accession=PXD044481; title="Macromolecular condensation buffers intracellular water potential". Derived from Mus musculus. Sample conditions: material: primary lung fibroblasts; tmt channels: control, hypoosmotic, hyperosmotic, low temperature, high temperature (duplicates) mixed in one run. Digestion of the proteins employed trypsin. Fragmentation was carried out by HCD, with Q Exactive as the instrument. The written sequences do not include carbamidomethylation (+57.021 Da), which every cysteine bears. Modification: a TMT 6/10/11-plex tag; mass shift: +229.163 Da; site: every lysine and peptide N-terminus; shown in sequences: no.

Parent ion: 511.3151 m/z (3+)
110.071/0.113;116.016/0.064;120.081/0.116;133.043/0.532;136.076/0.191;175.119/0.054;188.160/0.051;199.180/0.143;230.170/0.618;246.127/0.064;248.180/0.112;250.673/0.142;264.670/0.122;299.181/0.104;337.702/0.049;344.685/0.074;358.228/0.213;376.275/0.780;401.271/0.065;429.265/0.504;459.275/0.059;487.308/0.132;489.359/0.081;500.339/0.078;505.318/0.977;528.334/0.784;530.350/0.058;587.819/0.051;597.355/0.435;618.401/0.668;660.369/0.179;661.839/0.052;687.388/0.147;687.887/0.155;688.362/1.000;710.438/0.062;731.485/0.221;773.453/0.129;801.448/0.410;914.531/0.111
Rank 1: QAVCILIEK, probability 99%
Molecular formula: C63[13C]8H124N14[15N]2O18S
Mass error: +1.7 ppm
Intensity explained: 75%
Protein match: Tubulin-specific chaperone D (Tbcd, Q8BYA0)
Position in protein: 680-688
Organism: Mus musculus
Precursor neutral mass: 1530.923 Da
Order not fixed by the main ion series: none
Assignments:
- b(4), 688.362
- y(2), 505.318
- b(3), 528.334
- y(1), 376.275
- y(3), 618.401
- intact tag, 230.170
- imm(C(cam)), 133.043
- b(2), 429.265
- b(5), 801.448
- y(4), 731.485
- b(1), 358.228
- a(4), 660.369
- y(2)-H2O, 487.308
- a(5), 773.453
- b(6), 914.531
- a(3), 500.339
- a(2), 401.271